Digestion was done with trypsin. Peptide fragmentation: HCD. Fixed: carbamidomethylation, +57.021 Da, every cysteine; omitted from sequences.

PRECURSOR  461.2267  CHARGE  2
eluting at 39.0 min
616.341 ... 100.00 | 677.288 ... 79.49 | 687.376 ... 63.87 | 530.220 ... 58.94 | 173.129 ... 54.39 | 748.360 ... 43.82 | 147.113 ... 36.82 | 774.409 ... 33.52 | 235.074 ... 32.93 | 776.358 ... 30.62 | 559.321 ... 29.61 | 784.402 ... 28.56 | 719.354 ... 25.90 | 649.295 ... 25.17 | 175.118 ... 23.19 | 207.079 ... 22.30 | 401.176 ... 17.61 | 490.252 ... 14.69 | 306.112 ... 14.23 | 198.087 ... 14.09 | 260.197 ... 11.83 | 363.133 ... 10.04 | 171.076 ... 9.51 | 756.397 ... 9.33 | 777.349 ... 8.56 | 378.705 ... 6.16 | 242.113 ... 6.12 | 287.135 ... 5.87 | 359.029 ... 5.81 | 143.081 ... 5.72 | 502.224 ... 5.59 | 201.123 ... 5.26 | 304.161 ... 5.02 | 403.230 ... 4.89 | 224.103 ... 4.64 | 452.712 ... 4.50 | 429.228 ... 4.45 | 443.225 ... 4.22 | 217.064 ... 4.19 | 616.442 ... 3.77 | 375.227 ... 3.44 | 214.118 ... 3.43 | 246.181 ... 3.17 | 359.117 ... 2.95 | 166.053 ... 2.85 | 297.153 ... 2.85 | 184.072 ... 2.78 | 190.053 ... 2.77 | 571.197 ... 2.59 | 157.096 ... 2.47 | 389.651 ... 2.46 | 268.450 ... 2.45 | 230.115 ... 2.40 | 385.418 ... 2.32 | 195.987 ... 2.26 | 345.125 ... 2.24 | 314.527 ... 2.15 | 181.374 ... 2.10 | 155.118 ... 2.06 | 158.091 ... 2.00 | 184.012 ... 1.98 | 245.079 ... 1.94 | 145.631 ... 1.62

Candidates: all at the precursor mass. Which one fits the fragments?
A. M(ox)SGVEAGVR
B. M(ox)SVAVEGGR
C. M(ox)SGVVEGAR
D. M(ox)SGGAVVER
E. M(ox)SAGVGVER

M(ox)SAGVGVER (E).

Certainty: very high, 99%
Fragment matches: 157.096: GV internal; 158.091: y1-NH3; 171.076: b2-CH4SO; 175.118: y1; 207.079: a2; 214.118: GVG internal; 217.064: b2-H2O; 235.074: b2; 242.113: b3-CH4SO; 287.135: y2-NH3; 304.161: y2; 306.112: b3; 345.125: b4-H2O; 363.133: b4; 378.705: y8-H2O 2+; 403.230: y3; 429.228: precursor-CH4SO 2+; 443.225: y4-NH3; 452.712: precursor-NH3 2+; 559.321: y5; 616.341: y6; 687.376: y7; 756.397: y8-H2O; 774.409: y8